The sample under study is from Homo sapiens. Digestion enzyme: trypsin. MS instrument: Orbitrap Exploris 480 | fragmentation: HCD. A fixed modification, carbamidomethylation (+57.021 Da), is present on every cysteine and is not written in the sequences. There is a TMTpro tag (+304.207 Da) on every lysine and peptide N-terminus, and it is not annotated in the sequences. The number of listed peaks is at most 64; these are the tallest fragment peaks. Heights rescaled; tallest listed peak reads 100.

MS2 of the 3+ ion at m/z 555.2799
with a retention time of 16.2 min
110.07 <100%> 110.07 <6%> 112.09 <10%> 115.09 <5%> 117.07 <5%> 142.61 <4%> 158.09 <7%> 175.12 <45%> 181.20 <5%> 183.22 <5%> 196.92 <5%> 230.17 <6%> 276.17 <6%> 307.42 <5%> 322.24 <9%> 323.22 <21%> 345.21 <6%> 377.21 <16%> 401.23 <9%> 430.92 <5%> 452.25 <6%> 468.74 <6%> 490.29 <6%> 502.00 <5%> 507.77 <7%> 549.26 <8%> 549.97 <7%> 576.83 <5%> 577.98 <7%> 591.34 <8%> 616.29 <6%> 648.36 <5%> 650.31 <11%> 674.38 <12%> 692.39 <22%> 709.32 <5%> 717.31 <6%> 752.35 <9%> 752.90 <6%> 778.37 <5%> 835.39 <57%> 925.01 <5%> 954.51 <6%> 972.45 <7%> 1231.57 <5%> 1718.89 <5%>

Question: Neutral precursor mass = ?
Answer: 1662.818 Da, the result of (m/z minus 1.00728) times 3.

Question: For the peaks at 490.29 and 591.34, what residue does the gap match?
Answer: The separation is 101.05, consistent with threonine (T) at residue mass 101.05.

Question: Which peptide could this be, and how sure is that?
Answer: QGTTHGQTGDTTR [high]

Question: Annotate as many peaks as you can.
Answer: 110.07 is imm. H, 112.09 is imm. R-NH3, 158.09 is y1-NH3, 175.12 is y1, 276.17 is y2, 377.21 is y3, 490.29 is b2, 507.77 is b7++, 549.26 is y5, 591.34 is b3, 616.29 is y12++, 650.31 is y6, 674.38 is b4-H2O, 692.39 is b4, 778.37 is y7, 835.39 is y8, 972.45 is y9, 1231.57 is y12

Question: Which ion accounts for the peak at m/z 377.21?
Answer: The peak at m/z 377.21 belongs to y3, i.e. the last 3 residues (TTR), charge 1+.

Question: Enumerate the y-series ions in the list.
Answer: y1, y2, y3, y5, y6, y7, y8, y9 and y12.

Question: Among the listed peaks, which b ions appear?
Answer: b2, b3, b4 and b7.

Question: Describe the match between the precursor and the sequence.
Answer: The calculated value is m/z 555.2821, and the resulting error is -4.0 ppm.